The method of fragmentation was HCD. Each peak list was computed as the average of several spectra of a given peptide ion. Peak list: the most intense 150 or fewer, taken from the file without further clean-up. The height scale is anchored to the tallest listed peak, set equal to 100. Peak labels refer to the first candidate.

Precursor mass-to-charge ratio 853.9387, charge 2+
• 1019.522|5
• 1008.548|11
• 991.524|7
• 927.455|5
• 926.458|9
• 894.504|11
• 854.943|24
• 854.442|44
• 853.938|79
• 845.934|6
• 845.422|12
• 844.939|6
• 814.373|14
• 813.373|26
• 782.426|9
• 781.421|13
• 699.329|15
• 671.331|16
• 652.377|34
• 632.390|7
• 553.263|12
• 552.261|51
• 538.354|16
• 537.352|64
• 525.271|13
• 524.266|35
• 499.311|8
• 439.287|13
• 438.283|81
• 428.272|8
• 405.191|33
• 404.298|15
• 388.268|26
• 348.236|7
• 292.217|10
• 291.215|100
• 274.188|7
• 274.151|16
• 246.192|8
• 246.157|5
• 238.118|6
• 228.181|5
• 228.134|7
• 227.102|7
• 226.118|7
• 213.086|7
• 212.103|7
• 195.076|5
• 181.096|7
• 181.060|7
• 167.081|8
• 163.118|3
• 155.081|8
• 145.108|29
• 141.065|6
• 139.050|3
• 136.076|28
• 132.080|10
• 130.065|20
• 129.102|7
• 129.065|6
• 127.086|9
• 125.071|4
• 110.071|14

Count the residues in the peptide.
A total of 11 residues.

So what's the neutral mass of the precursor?
1705.863 Da, from (m/z − 1.00728) × 2.

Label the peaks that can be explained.
cleaved tag 145.108 | int(NL) 228.134 | a1 246.157 | b1 274.151 | y1-NH3 274.188 | y1 291.215 | y1 iso1 292.217 | b2 405.191 | y2 438.283 | y2 iso1 439.287 | a3 524.266 | a3 iso1 525.271 | y3 537.352 | y3 iso1 538.354 | b3 552.261 | b3 iso1 553.263 | y4 652.377 | a4 671.331 | b4 699.329 | y5 781.421 | y5 iso1 782.426 | b5 813.373 | b5 iso1 814.373 | prec-H2O^2+ 844.939 | prec-NH3^2+ 845.422 | prec-NH3^2+ iso1 845.934 | prec^2+ 853.938 | prec^2+ iso1 854.442 | prec^2+ iso2 854.943 | y6 894.504 | b6 926.458 | b6 iso1 927.455 | y7-NH3 991.524 | y7 1008.548

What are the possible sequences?
[iTRAQ4plex]-EMFFNLEDVFK[iTRAQ4plex]
Match confidence: 99%

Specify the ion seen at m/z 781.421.
Ion: y5. m/z: 781.421. Corresponds to the last 5 residues (EDVFK), charge 1+.

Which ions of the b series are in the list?
b1, b2, b3, b4, b5 and b6.

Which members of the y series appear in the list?
y1, y2, y3, y4, y5, y6 and y7.